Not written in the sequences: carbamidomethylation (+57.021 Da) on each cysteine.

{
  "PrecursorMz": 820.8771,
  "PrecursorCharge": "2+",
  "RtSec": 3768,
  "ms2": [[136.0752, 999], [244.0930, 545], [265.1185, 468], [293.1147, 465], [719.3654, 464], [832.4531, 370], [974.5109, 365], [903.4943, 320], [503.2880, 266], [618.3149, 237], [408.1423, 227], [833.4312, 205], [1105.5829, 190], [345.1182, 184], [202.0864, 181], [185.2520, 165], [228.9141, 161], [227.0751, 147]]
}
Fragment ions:
- 503.2880: y4
- 618.3149: y5
- 719.3654: y6
- 832.4531: y7
- 903.4943: y8
- 974.5109: y9
- 1105.5829: y10
- 293.1147: b2
- 408.1423: b3
- 265.1185: a2
- 244.0930: internal DQ
- 136.0752: imm. Y
Candidate sequences:
  YEDQMAALTDDQLK: very high
Modifications: none | Formula: C69H109N17O27S | Error: -0.2 ppm | Explained intensity: 83% | Cleavages seen: 9 of 13 | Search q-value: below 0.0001 | Organism: Streptococcus pneumoniae | Stretches of unproven order: Y1-E2, D11-K14

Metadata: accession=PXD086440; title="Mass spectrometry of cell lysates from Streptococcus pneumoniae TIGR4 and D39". Species in the dataset: Streptococcus pneumoniae TIGR4 and Streptococcus pneumoniae D39. Cell lysates of Streptococcus pneumoniae strains TIGR4, a TIGR4 prp deletion mutant and D39 were fractionated by size-exclusion chromatography to identify an unknown protease. Protein bands from SDS-PAGE of the collected fractions were excised and identified by LC-MS/MS. Sample conditions: strain: D39; genotype: wild type; material: cell lysate; extract: size-exclusion fractions 4-5, >10 kDa, SDS-PAGE band. Digestion: trypsin. What were the spectra measured on? Q Exactive HF.